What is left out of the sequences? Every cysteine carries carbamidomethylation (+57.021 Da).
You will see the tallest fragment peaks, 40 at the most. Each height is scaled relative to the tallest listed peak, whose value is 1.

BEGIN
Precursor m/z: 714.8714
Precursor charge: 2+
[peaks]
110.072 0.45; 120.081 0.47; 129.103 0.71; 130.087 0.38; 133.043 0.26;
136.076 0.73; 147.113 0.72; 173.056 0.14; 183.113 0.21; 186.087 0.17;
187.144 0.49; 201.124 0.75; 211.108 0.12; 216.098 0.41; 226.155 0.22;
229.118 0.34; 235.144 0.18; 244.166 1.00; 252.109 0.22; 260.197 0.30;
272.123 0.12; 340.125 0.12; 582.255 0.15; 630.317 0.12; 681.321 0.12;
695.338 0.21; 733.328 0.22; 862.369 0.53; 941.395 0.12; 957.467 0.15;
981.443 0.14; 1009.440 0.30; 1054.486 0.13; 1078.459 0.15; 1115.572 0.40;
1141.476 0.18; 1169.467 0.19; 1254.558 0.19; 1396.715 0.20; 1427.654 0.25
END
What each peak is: 147.113 -> y1, 244.166 -> y2, 229.118 -> b2, 129.103 -> y1-H2O, 130.087 -> y1-NH3, 226.155 -> y2-H2O, 211.108 -> b2-H2O, 941.395 -> b8-H2O, 1054.486 -> b9-H2O, 201.124 -> a2, 110.072 -> imm H, 136.076 -> imm Y
Candidates, best first:
#1 EVYVDDHTLIPK [0.90]
Modified residues: none
Calculated monoisotopic mass: 1427.7296 Da
Mass error: -1.0 ppm
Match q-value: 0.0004
Source protein: E3 ubiquitin-protein ligase RBBP6 isoform X1 (LOC118264017, A0A9R0EGB7)
Protein positions: 55-66
Taxon: Spodoptera frugiperda

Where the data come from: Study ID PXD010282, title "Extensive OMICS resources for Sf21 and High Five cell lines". Species in the dataset: Spodoptera frugiperda and Trichoplusia ni. Sample details: strain: Sf21; material: cells; extract: tryptic peptides, high pH reversed-phase prefractionated; method: MaxQuant Andromeda peak list, HCD FTMS. Proteins were digested with trypsin. Fragments with a clear isotope pattern were recalculated as singly charged ions.